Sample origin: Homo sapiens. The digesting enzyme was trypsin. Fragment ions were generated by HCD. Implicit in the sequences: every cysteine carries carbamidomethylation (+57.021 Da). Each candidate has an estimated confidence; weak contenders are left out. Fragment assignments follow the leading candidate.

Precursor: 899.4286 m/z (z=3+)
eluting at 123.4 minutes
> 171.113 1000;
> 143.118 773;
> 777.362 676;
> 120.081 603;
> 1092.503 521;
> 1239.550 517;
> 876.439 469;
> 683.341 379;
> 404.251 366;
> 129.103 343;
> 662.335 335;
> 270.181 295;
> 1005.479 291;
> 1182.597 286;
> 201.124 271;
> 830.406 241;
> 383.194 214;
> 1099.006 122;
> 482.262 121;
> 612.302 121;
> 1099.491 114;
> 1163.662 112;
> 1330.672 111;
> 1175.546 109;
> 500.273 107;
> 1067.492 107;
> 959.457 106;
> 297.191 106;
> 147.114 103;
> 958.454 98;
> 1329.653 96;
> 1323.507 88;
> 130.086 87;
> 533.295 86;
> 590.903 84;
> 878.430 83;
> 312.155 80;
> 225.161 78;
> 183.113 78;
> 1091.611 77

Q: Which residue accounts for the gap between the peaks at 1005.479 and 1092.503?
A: The residue matching the gap of 87.024 is serine (S), residue mass 87.032.

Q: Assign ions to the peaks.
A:
* 147.114 = y1
* 404.251 = y4
* 533.295 = y5
* 662.335 = y6
* 777.362 = y7
* 876.439 = y8
* 1005.479 = y9
* 1092.503 = y10
* 1239.550 = y11
* 1099.006 = y20++
* 171.113 = b2
* 270.181 = b3
* 500.273 = b5
* 1182.597 = b12
* 1329.653 = b13
* 129.103 = y1-H2O
* 130.086 = y1-NH3
* 1175.546 = y11-CH4SO
* 482.262 = b5-H2O
* 143.118 = a2
* 183.113 = internal VT-H2O
* 201.124 = internal VT
* 297.191 = internal PAK
* 612.302 = internal PAKGEE
* 120.081 = F immonium

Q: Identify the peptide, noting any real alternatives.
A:
#1 AVVTEPAKGEEAFQM[Oxidation]SEVDEESGLK: confident

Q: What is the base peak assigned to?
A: That peak, m/z 171.113, is b2: the first 2 residues (AV), charge 1+.

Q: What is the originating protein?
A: Zinc finger protein 638 (ZNF638, Q14966), residues 1867 to 1891.